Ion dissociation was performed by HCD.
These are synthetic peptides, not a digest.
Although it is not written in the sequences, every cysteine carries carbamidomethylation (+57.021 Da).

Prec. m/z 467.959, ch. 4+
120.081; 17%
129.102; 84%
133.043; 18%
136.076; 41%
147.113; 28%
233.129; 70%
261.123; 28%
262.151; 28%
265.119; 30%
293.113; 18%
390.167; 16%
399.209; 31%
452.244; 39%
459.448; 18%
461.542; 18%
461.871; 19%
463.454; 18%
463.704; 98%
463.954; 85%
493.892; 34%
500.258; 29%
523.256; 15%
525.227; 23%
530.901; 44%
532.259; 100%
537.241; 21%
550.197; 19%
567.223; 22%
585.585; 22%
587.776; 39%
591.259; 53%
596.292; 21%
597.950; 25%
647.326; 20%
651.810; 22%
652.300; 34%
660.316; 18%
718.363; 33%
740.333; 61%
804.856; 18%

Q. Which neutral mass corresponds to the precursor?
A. A neutral mass of 1867.807 Da follows from (m/z − 1.00728) × 4.

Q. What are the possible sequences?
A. PYECQQCGKAFTHSR 0.99

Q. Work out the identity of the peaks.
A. 532.26 -> y9^2, 463.70 -> prec-17^4, 463.95 -> prec-17^4 13C, 233.13 -> a2, 740.33 -> y12^2, 591.26 -> y14^3, 136.08 -> imm Y, 452.24 -> y8^2, 587.78 -> y10-17^2, 493.89 -> y12^3, 718.36 -> y6, 399.21 -> y3, 265.12 -> internal YE-28, 500.26 -> y4, 261.12 -> b2, 262.15 -> y2, 651.81 -> y11-17^2, 567.22 -> b9-18^2, 596.29 -> y10^2, 647.33 -> y5, 550.20 -> b4, 804.86 -> y13^2, 133.04 -> imm C(cam), 463.45 -> prec-18^4, 293.11 -> internal YE, 660.32 -> y11^2, 120.08 -> imm F, 390.17 -> b3, 523.26 -> y9-18^2

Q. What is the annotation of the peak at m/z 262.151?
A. mz=262.151; ion=y2; description=the last 2 residues (SR), charge 1+

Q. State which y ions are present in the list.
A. y2, y3, y4, y5, y6, y8, y9, y10, y11, y12, y13 and y14.

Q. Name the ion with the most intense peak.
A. mz=532.259; ion=y9^2; description=the last 9 residues (CGKAFTHSR), charge 2+